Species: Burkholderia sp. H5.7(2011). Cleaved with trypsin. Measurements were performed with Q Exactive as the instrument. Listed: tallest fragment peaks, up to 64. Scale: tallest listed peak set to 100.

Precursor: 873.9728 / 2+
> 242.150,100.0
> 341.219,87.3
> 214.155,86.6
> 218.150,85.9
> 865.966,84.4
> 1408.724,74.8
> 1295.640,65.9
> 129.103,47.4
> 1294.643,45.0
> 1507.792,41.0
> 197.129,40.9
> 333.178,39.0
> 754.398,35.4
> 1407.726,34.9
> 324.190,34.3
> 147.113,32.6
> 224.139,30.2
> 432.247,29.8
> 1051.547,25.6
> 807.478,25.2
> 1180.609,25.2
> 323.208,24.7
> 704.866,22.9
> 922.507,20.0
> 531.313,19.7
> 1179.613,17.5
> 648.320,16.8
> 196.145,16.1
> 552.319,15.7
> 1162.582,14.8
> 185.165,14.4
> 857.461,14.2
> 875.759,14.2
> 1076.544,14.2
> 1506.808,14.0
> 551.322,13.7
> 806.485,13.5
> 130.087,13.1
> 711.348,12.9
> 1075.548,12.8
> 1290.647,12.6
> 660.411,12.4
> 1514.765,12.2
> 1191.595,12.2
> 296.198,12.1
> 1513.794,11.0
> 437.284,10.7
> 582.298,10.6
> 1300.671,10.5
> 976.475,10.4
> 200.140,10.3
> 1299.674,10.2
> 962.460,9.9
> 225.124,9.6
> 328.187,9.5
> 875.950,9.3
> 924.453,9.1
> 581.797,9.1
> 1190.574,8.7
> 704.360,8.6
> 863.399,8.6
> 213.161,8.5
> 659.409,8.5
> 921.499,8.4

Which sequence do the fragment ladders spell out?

For the precursor at m/z 873.9728 in charge state 2+, the neutral mass is 1745.931 Da.

Here is the y series, read from the C-terminus and starting from water plus a proton (19.018):
y1 147.113: +128.095 = K
y2 218.150: +71.037 = A
y3 333.178: +115.028 = D
y4 432.247: +99.069 = V
y5 531.313: +99.066 = V
y6 659.409: +128.096 = K
y7 806.485: +147.076 = F
y8 921.499: +115.014 = D
From the final y ion to the whole peptide (MH+): 825.44 = residues left unassigned

b ladder (N-terminus first), start = proton (1.007):
b2 242.150: +241.143 = maybe L/I + Q; order not shown
b3 341.219: +99.069 = V

Given the precursor mass, the b ion at 341.219 and the y ion at 921.499 break bonds that are 485.23 apart: residues left unassigned

Combined: [gap 241.143]V[gap 485.23]DFKVVDAK. These steps give only the mass of each gap.

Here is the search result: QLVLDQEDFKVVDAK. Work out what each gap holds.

QL accounts for the 241.143 gap (calc. 241.143).
LDQE accounts for the 485.23 gap (calc. 485.212).
Whole peptide: calculated 1745.920 Da, measured 1745.931.

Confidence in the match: firm, 99%
Ions assigned:
- y1, 147.113
- y2, 218.150
- y3, 333.178
- y4, 432.247
- y5, 531.313
- y6, 659.409
- y7, 806.485
- y8, 921.499
- b2, 242.150
- b3, 341.219
- y1-H2O, 129.103
- y1-NH3, 130.087
- y2-H2O, 200.140
- b2-H2O, 224.139
- b2-NH3, 225.124
- b3-H2O, 323.208
- b3-NH3, 324.190
- b5-H2O, 551.322
- a2, 214.155
- internal VLD, 328.187